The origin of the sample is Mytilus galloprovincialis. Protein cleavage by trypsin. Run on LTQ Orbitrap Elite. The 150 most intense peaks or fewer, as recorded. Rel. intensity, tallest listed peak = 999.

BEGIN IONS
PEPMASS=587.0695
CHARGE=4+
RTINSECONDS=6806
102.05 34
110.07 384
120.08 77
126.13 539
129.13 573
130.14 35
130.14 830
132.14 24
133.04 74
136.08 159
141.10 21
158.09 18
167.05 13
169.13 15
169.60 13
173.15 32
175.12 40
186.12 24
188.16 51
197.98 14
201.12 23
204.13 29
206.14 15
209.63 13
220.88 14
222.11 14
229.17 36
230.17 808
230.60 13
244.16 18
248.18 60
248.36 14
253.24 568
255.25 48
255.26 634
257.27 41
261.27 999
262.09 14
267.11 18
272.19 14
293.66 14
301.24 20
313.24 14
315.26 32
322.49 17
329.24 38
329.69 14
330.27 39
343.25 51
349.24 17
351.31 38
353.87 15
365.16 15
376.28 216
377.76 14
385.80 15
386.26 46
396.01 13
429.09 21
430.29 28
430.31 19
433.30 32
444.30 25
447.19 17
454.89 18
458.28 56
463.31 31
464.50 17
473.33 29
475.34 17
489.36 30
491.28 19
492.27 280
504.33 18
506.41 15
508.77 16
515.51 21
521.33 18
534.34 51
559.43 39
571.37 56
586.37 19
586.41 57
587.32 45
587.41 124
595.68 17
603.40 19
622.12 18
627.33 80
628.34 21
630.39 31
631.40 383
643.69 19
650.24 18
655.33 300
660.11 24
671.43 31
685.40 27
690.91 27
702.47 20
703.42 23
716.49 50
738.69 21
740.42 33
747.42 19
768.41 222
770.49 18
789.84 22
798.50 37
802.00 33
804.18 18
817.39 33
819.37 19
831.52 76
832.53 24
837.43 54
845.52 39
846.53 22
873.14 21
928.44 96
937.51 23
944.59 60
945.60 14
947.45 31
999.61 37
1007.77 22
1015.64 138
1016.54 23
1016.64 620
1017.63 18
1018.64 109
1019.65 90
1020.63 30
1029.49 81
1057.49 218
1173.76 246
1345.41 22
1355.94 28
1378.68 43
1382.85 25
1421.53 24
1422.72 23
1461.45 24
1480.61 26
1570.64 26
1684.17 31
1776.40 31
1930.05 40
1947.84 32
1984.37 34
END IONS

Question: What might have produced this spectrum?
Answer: [TMT6plex]-FDYLC[Carbamidomethyl]EHYK[TMT6plex]PASK[TMT6plex] - 99%

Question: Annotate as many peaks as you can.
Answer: 102.05 -> Imm-E, 110.07 -> Imm-H, 120.08 -> Imm-F, 126.13 -> reporter, 129.13 -> reporter, 130.14 -> reporter, 130.14 -> reporter, 133.04 -> Imm-C(cam), 136.08 -> Imm-Y, 230.17 -> intact tag, 349.24 -> a1+, 376.28 -> y1+, 463.31 -> y2+, 492.27 -> b2+, 534.34 -> y3+, 627.33 -> a3+, 628.34 -> a3+ isotope, 631.40 -> y4+, 655.33 -> b3+, 740.42 -> a4+, 768.41 -> b4+, 928.44 -> b5+, 1029.49 -> a6+, 1057.49 -> b6+

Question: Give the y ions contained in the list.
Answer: y1, y2, y3 and y4.